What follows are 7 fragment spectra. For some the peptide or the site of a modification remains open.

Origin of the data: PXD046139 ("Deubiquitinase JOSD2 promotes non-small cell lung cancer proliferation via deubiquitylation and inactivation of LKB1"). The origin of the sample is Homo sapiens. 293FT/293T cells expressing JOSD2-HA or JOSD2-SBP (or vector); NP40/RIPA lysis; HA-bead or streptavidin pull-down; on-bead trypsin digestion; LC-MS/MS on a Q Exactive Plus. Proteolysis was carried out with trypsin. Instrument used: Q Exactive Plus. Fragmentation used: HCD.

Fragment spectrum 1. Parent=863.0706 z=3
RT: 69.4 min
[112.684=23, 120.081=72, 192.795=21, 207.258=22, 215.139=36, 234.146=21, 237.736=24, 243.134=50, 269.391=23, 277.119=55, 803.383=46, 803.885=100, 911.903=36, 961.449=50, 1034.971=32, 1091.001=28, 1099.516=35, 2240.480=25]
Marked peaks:
- 120.081: F immonium
- 215.139: a2
- 234.146: y2
- 243.134: b2
- 277.119: internal FE
- 803.885: y14^2+
- 911.903: y16^2+
- 961.449: y17^2+
- 1034.971: y18^2+
- 1091.001: y19-17^2+
- 1099.516: y19^2+
Shortlist:
1. ELFEFVTDPSITHEN[Deamidated]MDAYLSK: 65%
2. something else: 35%

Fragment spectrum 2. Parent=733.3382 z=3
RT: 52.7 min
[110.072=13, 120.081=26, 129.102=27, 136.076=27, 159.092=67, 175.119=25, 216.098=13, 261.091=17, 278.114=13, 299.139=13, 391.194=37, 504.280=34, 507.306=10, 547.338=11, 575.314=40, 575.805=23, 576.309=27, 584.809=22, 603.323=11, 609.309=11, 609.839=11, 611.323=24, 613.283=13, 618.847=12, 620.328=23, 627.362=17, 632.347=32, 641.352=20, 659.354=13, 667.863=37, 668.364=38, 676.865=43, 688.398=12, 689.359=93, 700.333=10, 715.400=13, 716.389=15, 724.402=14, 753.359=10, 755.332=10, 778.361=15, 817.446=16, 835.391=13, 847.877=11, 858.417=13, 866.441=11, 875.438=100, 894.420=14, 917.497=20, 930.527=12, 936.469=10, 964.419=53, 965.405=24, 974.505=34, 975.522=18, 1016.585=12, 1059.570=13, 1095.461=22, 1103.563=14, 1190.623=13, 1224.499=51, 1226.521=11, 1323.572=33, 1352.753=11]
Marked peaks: -
Shortlist: unknown

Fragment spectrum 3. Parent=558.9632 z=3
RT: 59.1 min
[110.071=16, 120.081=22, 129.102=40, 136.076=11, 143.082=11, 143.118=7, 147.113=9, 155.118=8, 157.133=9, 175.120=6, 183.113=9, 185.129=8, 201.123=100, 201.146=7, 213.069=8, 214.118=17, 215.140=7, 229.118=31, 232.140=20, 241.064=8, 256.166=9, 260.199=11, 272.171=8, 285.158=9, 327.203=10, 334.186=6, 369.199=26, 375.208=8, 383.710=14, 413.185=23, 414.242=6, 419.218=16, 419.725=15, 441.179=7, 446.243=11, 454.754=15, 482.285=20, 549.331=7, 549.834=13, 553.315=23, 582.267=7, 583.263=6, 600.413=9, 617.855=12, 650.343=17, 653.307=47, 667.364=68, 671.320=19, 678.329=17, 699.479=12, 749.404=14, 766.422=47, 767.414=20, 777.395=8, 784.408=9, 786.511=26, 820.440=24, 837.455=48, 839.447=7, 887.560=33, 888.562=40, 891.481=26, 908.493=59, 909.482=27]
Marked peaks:
- 110.071: H immonium
- 143.082: internal AA
- 157.133: internal IA-28
- 175.120: y1
- 183.113: internal SI-18
- 185.129: internal IA
- 201.123: internal SI
- 213.069: a2
- 214.118: internal VN
- 232.140: y2
- 241.064: b2
- 256.166: internal IAA
- 285.158: internal AVN
- 327.203: internal IAAA
- 334.186: y6^2+
- 369.199: y3
- 375.208: y7-17^2+
- 413.185: a4
- 441.179: b4
- 446.243: y9-17^2+
- 454.754: y9^2+
- 482.285: y4
- 553.315: y5
- 583.263: b6
- 617.855: y13^2+
- 650.343: y6-17
- 667.364: y6
- 749.404: y7-17
- 766.422: y7
- 820.440: y8-17
- 837.455: y8
- 891.481: y9-17
- 908.493: y9
Shortlist:
1. C[Pyro-carbamidomethyl]PSIAAAIAAVNALHGR: 75%
2. something else: 25%

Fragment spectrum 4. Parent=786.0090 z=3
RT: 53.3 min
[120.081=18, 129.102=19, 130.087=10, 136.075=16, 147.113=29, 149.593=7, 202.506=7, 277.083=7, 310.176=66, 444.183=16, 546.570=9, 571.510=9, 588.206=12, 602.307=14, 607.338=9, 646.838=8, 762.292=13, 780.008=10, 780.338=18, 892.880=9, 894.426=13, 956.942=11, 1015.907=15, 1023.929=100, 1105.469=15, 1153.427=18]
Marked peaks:
- 120.081: F immonium
- 129.102: y1-18
- 130.087: y1-17
- 136.075: Y immonium
- 147.113: y1
- 310.176: y2
- 444.183: b4
- 588.206: b10^2+
- 780.008: prec-18^3+
- 780.338: prec-17^3+
- 892.880: b16^2+
- 1023.929: b18^2+
- 1105.469: b19^2+
Shortlist:
1. GRDDC[Carbamidomethyl]GTFEDTGPLLQFDYK with a sodium ion in place of a proton (+21.982 Da); the site is not settled: 40%
2. something else: 60%

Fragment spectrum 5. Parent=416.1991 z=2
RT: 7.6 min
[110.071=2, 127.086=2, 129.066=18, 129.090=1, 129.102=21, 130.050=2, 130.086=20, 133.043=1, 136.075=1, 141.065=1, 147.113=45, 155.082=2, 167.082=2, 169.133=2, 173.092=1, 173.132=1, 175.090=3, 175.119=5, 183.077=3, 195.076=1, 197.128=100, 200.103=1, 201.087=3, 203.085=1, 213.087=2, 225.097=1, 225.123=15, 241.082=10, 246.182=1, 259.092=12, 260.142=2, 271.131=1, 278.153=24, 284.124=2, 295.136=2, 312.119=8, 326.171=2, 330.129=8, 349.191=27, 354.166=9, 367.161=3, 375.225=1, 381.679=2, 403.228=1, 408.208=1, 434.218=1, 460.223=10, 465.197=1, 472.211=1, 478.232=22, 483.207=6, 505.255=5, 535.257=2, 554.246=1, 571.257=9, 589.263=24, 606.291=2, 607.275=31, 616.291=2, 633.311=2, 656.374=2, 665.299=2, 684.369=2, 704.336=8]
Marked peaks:
- 129.102: y1-18
- 130.086: y1-17
- 147.113: y1
- 173.092: internal EA-28
- 175.090: internal AM-28
- 183.077: internal EA-18
- 197.128: a2
- 201.087: internal EA
- 203.085: internal AM
- 225.123: b2
- 241.082: internal EE-18
- 259.092: internal EE
- 260.142: y2-18
- 278.153: y2
- 295.136: y5-18^2+
- 312.119: internal EEA-18
- 326.171: a3
- 330.129: internal EEA
- 349.191: y3
- 354.166: b3
- 460.223: y4-18
- 465.197: b4-18
- 478.232: y4
- 483.207: b4
- 554.246: b5
- 589.263: y5-18
- 607.275: y5
Shortlist:
1. [Glu->pyro-Glu]-EIEEAMK: 70%
2. something else: 30%

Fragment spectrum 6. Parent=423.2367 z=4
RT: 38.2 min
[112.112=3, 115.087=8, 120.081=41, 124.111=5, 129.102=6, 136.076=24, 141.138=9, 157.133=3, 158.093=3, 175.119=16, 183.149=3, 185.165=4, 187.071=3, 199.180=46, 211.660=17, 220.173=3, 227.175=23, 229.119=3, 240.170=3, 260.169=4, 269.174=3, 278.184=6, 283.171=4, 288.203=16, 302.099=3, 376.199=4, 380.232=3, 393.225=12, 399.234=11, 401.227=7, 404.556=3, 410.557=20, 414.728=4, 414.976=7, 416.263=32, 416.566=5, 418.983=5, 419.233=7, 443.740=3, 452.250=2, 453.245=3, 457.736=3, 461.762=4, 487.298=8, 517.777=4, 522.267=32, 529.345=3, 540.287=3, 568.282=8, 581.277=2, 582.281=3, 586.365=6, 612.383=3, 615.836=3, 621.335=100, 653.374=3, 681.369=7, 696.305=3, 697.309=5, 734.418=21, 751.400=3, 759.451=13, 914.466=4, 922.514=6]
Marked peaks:
- 120.081: F immonium
- 129.102: b2^2+
- 136.076: Y immonium
- 158.093: y1-17
- 175.119: y1
- 240.170: b2-17
- 283.171: b5-17^2+
- 288.203: y2
- 302.099: internal DGE
- 376.199: b7-17^2+
- 380.232: y6^2+
- 399.234: y3-17
- 416.263: y3
- 418.983: prec-17^4+
- 419.233: prec-17^4+ 13C
- 453.245: y7-17^2+
- 457.736: b8-17^2+
- 461.762: y7^2+
- 529.345: y4
- 612.383: y5
- 751.400: b7-17
- 759.451: y6
- 914.466: b8-17
- 922.514: y7
Shortlist:
1. KKPLDGEYFT[Dehydrated]LQIR: 90%
Chemical formula: C79H124N20O21
Taxon: Homo sapiens

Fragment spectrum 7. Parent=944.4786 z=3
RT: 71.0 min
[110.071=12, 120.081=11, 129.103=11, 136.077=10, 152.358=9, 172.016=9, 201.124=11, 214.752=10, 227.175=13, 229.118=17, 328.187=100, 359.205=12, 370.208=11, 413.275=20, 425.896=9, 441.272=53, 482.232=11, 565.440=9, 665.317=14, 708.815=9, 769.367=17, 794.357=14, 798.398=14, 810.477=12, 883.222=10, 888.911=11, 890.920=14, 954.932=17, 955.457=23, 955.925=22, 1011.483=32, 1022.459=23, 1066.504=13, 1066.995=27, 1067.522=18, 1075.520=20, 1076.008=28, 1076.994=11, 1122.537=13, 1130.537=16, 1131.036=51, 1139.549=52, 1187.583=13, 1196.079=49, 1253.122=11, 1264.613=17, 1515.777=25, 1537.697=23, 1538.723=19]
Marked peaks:
- 129.103: y1-18
- 201.124: a2
- 227.175: internal LL
- 229.118: b2
- 328.187: b3
- 370.208: internal LQQ
- 413.275: a4
- 441.272: b4
- 665.317: y6
- 769.367: y14^2+
- 794.357: y7
- 810.477: b7
- 954.932: y17^2+
- 1011.483: y18^2+
- 1022.459: y9
- 1066.504: y19-18^2+
- 1066.995: y19-17^2+
- 1075.520: y19^2+
- 1130.537: y20-18^2+
- 1131.036: y20-17^2+
- 1139.549: y20^2+
- 1187.583: y21-17^2+
- 1196.079: y21^2+
- 1264.613: y11
- 1537.697: y14
Shortlist:
1. IDVLLQQIEELGSEGK[Carbamidomethyl]VEEAQGMMK: 60%
2. IDVLLQQIEELGSEGKVE[Carbamidomethyl]EAQGMMK: 5%
3. something else: 35%
The site of the modification is ambiguous.